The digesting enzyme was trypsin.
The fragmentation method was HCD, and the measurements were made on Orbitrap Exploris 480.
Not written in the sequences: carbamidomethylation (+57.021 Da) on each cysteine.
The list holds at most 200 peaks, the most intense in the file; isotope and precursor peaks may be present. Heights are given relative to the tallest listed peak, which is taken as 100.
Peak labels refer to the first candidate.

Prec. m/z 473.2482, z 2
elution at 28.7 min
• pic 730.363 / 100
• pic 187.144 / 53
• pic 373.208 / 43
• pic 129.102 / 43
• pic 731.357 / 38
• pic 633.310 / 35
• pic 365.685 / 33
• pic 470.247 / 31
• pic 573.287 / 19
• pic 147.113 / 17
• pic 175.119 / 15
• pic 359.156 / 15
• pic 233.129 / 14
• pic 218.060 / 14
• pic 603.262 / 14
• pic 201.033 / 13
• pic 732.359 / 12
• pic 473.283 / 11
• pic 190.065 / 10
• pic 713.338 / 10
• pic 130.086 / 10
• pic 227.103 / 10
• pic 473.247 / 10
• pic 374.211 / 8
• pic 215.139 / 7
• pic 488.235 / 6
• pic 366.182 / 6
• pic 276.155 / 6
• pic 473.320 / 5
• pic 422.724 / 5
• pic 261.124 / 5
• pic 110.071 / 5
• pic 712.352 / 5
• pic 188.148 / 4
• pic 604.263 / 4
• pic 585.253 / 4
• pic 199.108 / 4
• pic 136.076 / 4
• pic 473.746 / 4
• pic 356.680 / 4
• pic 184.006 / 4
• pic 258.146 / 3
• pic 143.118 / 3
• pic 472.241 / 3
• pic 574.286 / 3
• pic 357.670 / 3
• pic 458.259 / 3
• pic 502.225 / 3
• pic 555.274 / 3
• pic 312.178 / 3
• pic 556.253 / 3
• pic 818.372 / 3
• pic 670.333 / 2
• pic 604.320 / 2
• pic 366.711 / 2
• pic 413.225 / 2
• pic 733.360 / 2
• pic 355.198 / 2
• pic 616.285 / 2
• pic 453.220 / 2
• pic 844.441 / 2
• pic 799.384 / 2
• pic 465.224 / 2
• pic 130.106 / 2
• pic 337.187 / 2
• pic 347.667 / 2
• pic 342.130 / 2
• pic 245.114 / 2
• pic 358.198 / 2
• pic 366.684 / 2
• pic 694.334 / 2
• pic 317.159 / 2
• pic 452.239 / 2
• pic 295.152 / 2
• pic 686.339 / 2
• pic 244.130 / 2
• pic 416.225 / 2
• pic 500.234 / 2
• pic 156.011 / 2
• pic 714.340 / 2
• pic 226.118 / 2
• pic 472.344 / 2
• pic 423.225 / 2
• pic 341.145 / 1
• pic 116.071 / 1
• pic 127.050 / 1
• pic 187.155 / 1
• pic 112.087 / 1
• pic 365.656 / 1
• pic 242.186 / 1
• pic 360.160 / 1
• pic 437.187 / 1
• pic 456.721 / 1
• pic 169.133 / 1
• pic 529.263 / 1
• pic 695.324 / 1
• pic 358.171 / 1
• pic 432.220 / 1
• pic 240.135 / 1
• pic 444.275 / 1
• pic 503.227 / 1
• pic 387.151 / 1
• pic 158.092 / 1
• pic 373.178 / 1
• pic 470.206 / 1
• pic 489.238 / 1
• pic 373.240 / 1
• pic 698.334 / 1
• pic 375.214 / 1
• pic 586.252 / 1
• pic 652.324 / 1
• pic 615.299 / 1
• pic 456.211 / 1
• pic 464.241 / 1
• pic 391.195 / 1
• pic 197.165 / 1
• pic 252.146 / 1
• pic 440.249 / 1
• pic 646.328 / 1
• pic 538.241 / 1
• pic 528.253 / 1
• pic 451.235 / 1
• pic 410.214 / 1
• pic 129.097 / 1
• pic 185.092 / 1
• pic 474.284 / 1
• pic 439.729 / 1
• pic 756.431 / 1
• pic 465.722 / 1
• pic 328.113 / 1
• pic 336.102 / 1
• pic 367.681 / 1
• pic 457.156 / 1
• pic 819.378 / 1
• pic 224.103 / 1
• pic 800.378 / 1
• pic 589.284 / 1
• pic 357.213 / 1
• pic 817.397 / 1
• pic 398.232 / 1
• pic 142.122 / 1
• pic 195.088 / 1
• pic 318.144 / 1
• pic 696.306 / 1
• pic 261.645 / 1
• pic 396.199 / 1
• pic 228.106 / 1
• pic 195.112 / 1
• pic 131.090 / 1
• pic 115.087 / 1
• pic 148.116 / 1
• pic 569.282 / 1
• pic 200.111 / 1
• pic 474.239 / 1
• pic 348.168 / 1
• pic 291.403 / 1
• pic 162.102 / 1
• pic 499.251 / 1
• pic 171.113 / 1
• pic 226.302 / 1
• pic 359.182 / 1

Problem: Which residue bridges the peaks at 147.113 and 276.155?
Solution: The peaks are 129.042 apart, matching glutamate (E) with residue mass 129.043.

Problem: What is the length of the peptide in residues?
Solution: 8 residues in total.

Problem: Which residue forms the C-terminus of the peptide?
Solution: Lysine, written K.

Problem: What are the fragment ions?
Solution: 147.113: y1, 276.155: y2, 373.208: y3, 488.235: y4, 603.262: y5, 731.357: y6, 844.441: y7, 422.724: y7++, 215.139: b2, 458.259: b4, 573.287: b5, 799.384: b7, 129.102: y1-H2O, 130.086: y1-NH3, 258.146: y2-H2O, 355.198: y3-H2O, 585.253: y5-H2O, 357.670: y6-NH3++, 440.249: b4-H2O, 555.274: b5-H2O, 652.324: b6-H2O, 187.144: a2, 464.241: p-H2O++, 473.247: p++, 328.113: int DDP, 342.130: int DPE, 357.213: int LKD, 359.156: int KDD, 456.211: int KDDP, 457.156: int DDPE, 472.241: int LKDD, 130.106: y1-H2O isotope, 131.090: y1-NH3 isotope, 148.116: y1 isotope, 188.148: a2 isotope, 358.171: y6-NH3++ isotope, 360.160: int KDD isotope, 374.211: y3 isotope, 375.214: y3 2nd isotope, 423.225: y7++ isotope, 473.746: p++ isotope, 489.238: y4 isotope, 574.286: b5 isotope, 586.252: y5-H2O isotope, 604.263: y5 isotope, 732.359: y6 isotope, 733.360: y6 2nd isotope

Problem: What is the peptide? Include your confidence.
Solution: TLKDDPEK (prob. 0.99)

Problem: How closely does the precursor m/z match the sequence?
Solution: We calculate m/z 473.2480, so the error is +0.4 ppm.

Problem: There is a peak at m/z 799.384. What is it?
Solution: The ion observed at m/z 799.384 is b7. It represents the first 7 residues (TLKDDPE), charge 1+.

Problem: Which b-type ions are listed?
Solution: b2, b4, b5 and b7.